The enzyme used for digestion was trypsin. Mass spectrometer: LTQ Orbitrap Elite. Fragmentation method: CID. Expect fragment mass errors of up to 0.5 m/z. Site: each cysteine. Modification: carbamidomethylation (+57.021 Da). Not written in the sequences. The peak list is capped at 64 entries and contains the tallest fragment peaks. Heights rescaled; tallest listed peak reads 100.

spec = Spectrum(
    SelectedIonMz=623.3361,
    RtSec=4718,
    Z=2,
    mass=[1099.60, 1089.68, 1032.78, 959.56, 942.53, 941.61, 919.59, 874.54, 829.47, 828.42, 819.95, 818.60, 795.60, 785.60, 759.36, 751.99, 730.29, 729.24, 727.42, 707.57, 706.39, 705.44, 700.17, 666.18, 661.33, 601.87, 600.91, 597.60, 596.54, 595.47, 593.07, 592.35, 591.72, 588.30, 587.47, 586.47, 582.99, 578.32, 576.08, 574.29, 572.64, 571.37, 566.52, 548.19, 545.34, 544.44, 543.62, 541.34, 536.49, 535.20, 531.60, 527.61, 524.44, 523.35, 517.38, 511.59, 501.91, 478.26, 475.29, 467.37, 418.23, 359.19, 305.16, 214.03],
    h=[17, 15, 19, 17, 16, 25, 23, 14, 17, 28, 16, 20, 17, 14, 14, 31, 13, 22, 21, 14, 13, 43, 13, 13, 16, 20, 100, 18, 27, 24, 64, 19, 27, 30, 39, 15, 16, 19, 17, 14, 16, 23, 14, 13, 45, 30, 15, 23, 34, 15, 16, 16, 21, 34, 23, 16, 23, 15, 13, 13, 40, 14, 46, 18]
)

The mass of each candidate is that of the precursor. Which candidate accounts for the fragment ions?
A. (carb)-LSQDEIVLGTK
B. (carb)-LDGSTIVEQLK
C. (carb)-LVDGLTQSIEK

Chosen: A ((carb)-LSQDEIVLGTK).

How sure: high, 85%
Annotation:
305.16	y3
418.23	y4
517.38	y5
759.36	y7
874.54	y8
501.91	y9++
1089.68	y10
545.34	y10++
729.24	b6
828.42	b7
941.61	b8
1099.60	b10
730.29	b6 isotope
829.47	b7 isotope
942.53	b8 isotope